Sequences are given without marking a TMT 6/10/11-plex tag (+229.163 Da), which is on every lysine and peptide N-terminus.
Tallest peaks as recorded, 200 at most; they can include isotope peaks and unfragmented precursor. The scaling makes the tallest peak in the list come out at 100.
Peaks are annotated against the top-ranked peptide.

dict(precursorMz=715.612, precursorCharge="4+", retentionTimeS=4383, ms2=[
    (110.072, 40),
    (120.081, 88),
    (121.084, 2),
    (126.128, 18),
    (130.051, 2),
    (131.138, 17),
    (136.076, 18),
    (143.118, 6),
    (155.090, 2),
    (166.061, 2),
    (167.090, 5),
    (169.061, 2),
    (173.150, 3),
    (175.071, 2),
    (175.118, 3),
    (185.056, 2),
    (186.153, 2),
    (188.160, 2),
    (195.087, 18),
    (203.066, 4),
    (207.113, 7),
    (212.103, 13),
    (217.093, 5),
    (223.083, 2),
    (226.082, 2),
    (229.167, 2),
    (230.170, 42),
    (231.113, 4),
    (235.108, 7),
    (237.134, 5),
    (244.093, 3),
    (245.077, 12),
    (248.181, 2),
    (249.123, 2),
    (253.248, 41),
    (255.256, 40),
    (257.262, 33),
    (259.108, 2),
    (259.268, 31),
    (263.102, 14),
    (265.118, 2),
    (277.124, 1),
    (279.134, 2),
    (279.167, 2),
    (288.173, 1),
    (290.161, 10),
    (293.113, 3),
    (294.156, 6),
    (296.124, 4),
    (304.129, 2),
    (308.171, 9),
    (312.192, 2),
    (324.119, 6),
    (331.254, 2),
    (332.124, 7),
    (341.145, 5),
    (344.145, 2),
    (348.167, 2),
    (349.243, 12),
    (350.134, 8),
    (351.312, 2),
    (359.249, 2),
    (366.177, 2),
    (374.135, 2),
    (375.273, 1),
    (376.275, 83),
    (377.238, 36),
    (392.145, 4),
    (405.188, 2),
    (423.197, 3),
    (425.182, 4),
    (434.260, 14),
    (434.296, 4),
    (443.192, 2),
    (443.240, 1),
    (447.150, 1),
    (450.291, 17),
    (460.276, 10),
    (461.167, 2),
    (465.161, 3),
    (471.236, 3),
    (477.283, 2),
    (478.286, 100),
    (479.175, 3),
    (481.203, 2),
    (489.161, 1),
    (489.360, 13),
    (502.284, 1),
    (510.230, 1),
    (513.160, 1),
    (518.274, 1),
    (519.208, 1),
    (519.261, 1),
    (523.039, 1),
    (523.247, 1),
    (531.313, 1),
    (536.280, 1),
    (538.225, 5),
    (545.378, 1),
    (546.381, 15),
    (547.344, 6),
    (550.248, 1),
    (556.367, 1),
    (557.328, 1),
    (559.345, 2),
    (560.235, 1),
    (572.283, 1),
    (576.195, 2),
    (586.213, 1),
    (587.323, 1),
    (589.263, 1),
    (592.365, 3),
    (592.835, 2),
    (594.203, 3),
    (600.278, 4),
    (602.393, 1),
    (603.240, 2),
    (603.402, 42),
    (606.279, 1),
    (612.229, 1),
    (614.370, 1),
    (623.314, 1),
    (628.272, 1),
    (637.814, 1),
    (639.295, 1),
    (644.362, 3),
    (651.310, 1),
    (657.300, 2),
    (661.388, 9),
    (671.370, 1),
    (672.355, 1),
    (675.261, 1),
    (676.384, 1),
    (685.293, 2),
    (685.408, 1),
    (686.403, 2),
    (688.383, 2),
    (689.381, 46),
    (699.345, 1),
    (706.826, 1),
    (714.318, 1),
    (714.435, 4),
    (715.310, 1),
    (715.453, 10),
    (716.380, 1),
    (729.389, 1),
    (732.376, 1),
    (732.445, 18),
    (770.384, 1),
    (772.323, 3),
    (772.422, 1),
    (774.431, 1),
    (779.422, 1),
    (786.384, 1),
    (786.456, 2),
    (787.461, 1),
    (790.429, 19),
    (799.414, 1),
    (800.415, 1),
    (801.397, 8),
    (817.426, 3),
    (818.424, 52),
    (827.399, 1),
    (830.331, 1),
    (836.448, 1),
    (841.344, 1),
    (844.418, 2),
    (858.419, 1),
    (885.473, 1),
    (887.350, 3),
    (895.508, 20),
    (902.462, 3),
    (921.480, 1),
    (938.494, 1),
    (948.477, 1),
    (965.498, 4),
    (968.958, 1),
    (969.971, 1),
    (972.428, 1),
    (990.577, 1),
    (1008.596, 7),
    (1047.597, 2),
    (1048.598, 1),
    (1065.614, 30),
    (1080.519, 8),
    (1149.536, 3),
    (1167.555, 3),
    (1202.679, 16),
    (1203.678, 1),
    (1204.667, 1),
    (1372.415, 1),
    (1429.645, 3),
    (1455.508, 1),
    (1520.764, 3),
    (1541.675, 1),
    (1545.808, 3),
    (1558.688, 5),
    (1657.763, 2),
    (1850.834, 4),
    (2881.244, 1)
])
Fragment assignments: 478.286 = b2+ | 120.081 = F immonium | 376.275 = y1+ | 818.424 = b5+ | 689.381 = b4+ | 230.170 = intact tag | 603.402 = y4+ | 110.072 = H immonium | 377.238 = b1+ | 1065.614 = y8+ | 895.508 = y6+ | 790.429 = a5+ | 732.445 = y5+ | 126.128 = reporter ion | 195.087 = HG internal | 136.076 = Y immonium | 450.291 = a2+ | 131.138 = reporter ion | 1202.679 = y9+ | 546.381 = y3+ | 263.102 = FD internal | 212.103 = PN internal | 489.360 = y2+ | 349.243 = a1+ | 245.077 = DE internal | 460.276 = b2-H2O+ | 661.388 = a4+ | 308.171 = HGL internal | 801.397 = b5-NH3+ | 1080.519 = b7+ | 350.134 = FDS internal | 332.124 = FDS-H2O internal | 235.108 = SF internal | 1008.596 = y7+ | 207.113 = SF-CO internal | 547.344 = a3+ | 294.156 = VHG internal | 237.134 = VH internal | 341.145 = PNE internal | 1558.688 = b11+ | 392.145 = EFD internal | 965.498 = b6+ | 203.066 = DS internal | 1149.536 = b8-H2O+ | 1429.645 = b10+ | 293.113 = YE internal | 423.197 = EVHG internal | 1545.808 = y12+ | 244.093 = NE internal | 471.236 = HGLY internal | 479.175 = EFDS internal | 465.161 = DSFD internal | 1167.555 = b8+ | 481.203 = DEVH internal | 265.118 = YE-CO internal | 348.167 = EVH-H2O internal | 1657.763 = b12+ | 366.177 = EVH internal | 374.135 = EFD-H2O internal | 1047.597 = y8-H2O+ | 226.082 = NE-H2O internal | 359.249 = y1-NH3+ | 185.056 = DS-H2O internal | 344.145 = DEV internal | 121.084 = F immonium 13C | 175.071 = DS-CO internal | 592.835 = y9-H2O++ | 603.240 = PNEFD internal | 800.415 = b5-H2O+ | 557.328 = b3-H2O+ | 1541.675 = b11-NH3+ | 672.355 = b4-NH3+ | 671.370 = b4-H2O+ | 990.577 = y7-H2O+ | 1203.678 = y9+ 13C | 1048.598 = y8-H2O+ 13C
Call: FTPNEFDSFDEVHGLYEGGIK
Posterior probability: 0.99
Also possible: none in contention
Elemental formula: C126[13C]8H193N27[15N]2O40
Backbone bonds with an ion: 19 of 20
Peptide ends: one end was not made by the enzyme
Order not shown by the fragments: P3-N4

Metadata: Organism: Lathyrus oleraceus subsp. oleraceus. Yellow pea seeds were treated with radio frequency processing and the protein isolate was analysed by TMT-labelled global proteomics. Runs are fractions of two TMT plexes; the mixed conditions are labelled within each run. Sample details: material: seed protein isolate. Digestion protease: trypsin. The data come from Q Exactive.